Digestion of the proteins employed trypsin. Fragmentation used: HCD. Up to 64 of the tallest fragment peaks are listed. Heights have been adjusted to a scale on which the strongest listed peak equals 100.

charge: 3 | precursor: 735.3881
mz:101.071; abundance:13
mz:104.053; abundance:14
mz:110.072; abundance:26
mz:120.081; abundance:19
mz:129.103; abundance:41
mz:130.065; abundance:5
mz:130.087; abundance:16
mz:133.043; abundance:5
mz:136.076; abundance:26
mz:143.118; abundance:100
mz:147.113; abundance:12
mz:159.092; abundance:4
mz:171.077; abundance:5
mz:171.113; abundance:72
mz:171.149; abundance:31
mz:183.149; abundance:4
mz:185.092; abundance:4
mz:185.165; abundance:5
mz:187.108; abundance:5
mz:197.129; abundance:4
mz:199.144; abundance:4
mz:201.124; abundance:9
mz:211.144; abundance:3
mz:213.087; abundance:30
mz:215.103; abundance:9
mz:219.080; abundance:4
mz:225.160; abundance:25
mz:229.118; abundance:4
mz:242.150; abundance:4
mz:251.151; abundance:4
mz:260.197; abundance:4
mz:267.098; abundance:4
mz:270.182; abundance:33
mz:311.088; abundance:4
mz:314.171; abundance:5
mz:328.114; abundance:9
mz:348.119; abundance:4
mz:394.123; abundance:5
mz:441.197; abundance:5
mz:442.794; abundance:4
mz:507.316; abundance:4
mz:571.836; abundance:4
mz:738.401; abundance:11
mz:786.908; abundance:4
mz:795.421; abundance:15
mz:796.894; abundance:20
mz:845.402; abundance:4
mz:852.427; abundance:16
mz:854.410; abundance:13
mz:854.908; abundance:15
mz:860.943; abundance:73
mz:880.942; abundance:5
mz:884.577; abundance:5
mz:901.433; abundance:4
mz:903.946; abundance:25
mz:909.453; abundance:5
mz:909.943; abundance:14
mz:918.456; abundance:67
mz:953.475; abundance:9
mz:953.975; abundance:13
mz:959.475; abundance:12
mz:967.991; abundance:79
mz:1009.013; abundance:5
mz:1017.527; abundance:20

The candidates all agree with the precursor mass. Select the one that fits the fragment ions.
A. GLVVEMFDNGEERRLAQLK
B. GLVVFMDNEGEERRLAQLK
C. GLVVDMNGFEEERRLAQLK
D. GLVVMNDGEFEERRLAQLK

GLVVDMNGFEEERRLAQLK, candidate C. Matched b and y ions stand at 11 for A, 11 for B, 14 for C and 12 for D.

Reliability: 0.99
Fragment matches:
imm Q 101.071
imm M 104.053
imm F 120.081
y1-H2O 129.103
y1-NH3 130.087
a2 143.118
y1 147.113
b2 171.113
VV-CO internal 171.149
VD-CO internal 187.108
VV internal 199.144
VD internal 215.103
QL internal 242.150
y2 260.197
b3 270.182
VVD internal 314.171
y7++ 442.794
y8++ 507.316
y9++ 571.836
y12++ 738.401
y13-NH3++ 786.908
y13++ 795.421
y14-NH3++ 852.427
y14++ 860.943
y7 884.577
y15-H2O++ 909.453
y15-NH3++ 909.943
y15++ 918.456
y16-NH3++ 959.475
y16++ 967.991
y17-NH3++ 1009.013
y17++ 1017.527